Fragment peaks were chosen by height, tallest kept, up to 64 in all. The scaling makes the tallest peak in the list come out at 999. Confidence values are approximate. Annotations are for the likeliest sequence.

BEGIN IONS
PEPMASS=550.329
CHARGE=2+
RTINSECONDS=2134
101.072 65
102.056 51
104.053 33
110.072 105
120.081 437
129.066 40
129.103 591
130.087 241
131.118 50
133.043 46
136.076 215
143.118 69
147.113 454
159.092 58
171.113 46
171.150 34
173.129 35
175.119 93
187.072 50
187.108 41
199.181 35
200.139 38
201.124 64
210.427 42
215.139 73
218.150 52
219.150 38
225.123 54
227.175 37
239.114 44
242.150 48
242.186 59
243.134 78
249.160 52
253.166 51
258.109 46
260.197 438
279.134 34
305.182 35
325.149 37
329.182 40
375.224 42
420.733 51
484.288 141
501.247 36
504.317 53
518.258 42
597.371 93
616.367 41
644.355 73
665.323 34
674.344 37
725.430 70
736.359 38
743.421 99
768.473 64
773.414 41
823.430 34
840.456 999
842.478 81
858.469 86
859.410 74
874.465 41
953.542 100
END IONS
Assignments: 101.072 (immonium Q), 129.103 (y1-H2O), 130.087 (y1-NH3), 147.113 (y1), 242.150 (int. LQ), 242.186 (y2-H2O), 253.166 (b2-NH3), 260.197 (y2), 375.224 (y3), 420.733 (b7++), 484.288 (b4), 597.371 (b5), 616.367 (y5), 725.430 (b6), 823.430 (b7-NH3), 840.456 (b7), 953.542 (b8)
What it could be:
* LRVDLQDIK (confident, 99%)
Modifications: none
Monoisotopic mass: 1098.6397 Da
Intensity explained: 54%
Neutral mass: 1098.643 Da
Residues whose order the peaks leave open: L1-D4

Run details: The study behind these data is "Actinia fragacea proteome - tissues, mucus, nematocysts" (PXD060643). Material from Actinia fragacea was analysed. The sample: extract: SDT buffer protein extract, trypsin digest. The digesting enzyme was trypsin. How were the spectra acquired? On Q Exactive HF, using HCD.